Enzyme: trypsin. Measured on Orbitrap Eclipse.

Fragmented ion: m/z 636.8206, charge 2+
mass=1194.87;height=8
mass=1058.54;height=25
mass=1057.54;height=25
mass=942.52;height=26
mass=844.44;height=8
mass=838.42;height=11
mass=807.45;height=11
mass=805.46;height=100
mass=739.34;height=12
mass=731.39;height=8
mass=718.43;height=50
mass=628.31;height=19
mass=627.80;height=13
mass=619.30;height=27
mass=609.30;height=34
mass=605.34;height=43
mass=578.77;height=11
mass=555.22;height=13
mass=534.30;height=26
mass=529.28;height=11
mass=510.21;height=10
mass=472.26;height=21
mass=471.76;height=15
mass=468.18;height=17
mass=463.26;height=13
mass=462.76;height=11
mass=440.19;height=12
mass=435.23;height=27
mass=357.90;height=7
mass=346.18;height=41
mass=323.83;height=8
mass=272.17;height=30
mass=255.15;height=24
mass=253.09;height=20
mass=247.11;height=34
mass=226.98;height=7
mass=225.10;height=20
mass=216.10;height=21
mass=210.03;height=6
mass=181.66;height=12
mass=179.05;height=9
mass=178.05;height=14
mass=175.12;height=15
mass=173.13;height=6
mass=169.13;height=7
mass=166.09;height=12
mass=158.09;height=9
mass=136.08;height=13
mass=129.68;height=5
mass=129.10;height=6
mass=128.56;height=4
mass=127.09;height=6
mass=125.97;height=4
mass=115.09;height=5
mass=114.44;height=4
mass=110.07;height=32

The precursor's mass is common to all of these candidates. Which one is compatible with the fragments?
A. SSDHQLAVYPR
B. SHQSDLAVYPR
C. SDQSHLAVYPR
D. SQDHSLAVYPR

D
Count of matched b and y ions: 9 for A, 11 for B, 11 for C and 16 for D.

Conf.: 0.99
Peak identities:
imm H 110.07
imm Y 136.08
y1-NH3 158.09
y1 175.12
b2 216.10
int HS 225.10
int DH 253.09
y2-NH3 255.15
y2 272.17
y3 435.23
a4 440.19
y8-H2O^2 462.76
b4 468.18
y8^2 471.76
y9^2 529.28
y4 534.30
b5 555.22
y5 605.34
prec-NH3^2 628.31
y6 718.43
b7 739.34
y7 805.46
b8 838.42
y8 942.52
y9 1057.54
y9 iso1 1058.54